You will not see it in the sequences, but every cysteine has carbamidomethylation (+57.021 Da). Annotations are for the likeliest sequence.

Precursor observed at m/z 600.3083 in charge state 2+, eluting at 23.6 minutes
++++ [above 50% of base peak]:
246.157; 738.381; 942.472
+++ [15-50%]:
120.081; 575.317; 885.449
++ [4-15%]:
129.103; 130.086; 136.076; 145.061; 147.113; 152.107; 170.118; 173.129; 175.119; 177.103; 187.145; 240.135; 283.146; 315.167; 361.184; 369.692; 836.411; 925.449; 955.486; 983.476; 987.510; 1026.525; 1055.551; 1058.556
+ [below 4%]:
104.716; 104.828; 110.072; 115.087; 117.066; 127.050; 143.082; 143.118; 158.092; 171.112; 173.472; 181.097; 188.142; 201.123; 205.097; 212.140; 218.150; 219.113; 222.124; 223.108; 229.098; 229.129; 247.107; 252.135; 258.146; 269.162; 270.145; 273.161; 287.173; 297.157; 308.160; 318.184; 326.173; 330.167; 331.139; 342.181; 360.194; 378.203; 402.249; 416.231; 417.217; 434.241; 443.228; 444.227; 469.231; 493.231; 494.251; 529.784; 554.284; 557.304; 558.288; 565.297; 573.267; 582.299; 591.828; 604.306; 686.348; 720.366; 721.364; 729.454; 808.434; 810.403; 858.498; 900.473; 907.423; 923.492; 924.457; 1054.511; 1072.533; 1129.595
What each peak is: 175.119 (y1); 246.157 (y2); 361.184 (y3); 575.317 (y4); 738.381 (y5); 369.692 (y5++); 885.449 (y6); 443.228 (y6++); 942.472 (y7); 1055.551 (y8); 145.061 (b2); 258.146 (b3); 315.167 (b4); 158.092 (y1-NH3); 229.129 (y2-NH3); 557.304 (y4-H2O); 558.288 (y4-NH3); 720.366 (y5-H2O); 924.457 (y7-H2O); 925.449 (y7-NH3); 127.050 (b2-H2O); 240.135 (b3-H2O); 297.157 (b4-H2O); 444.227 (b5-H2O); 117.066 (a2); 287.173 (a4); 143.118 (int. LG-CO); 171.112 (int. LG); 173.129 (int. SL-CO); 177.103 (int. GF-CO); 201.123 (int. SL); 205.097 (int. GF); 318.184 (int. LGF); 330.167 (int. K[hydroxyisobutyryl]D); 378.203 (int. YK[hydroxyisobutyryl]); 493.231 (int. YK[hydroxyisobutyryl]D); 120.081 (immonium F); 136.076 (immonium Y)
Match: GSLGFYK[hydroxyisobutyryl]DAR [0.90]
Modified residues: hydroxyisobutyrylation on K7
Formula: C54H82N14O17
Mass error: +3.2 ppm
Explained intensity: 70%
Bonds covered: 8 of 9
Source protein: Spectrin beta chain (Sptbn2, Q68FG2)
Position in protein: 2253-2262
Protein's organism: Mus musculus
Measured neutral mass: 1198.602 Da

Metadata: The material is from Mus musculus. Protein cleavage by trypsin. Fragmentation by HCD; spectra measured on Q Exactive Plus.